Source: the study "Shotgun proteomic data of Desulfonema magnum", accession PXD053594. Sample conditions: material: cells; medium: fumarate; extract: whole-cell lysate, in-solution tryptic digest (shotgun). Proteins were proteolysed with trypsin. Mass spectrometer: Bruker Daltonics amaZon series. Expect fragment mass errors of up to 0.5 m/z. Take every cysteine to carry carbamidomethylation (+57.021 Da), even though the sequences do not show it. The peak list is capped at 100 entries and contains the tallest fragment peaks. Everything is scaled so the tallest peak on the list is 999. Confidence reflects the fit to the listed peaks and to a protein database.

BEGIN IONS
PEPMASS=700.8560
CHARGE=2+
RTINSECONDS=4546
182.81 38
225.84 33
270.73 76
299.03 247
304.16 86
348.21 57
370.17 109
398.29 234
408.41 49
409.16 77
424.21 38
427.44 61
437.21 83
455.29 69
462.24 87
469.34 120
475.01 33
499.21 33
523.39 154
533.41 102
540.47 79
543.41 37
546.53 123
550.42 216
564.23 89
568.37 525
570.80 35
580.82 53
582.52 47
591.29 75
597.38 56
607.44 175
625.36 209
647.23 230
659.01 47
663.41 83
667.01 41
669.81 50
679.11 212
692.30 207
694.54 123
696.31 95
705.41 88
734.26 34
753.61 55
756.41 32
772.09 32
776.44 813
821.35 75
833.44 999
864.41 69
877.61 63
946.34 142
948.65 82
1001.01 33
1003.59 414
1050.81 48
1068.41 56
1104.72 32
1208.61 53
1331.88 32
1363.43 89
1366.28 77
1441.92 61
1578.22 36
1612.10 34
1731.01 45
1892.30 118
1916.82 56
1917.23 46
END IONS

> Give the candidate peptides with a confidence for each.
VGAAVGIGPDMEER (0.99)

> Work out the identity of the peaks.
- 833.44: y7
- 776.44: y6
- 568.37: b7
- 1003.59: y9
- 299.03: b4
- 398.29: b5
- 550.42: b7-H2O
- 679.11: y5
- 625.36: b8
- 607.44: b8-H2O
- 946.34: y8
- 370.17: a5
- 564.23: y4
- 304.16: y2
- 437.21: b6-H2O
- 455.29: b6
- 427.44: a6
- 597.38: a8
- 1208.61: b13-H2O

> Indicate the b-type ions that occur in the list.
b4, b5, b6, b7 and b8.

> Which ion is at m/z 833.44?
Assignment for m/z 833.44: y7, i.e. the last 7 residues (GPDMEER), charge 1+.

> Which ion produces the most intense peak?
It is y7 at m/z 833.44: the last 7 residues (GPDMEER), charge 1+.

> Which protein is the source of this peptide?
Inosine-5'-monophosphate dehydrogenase (guaB, A0A975BTS3), residues 219 to 232.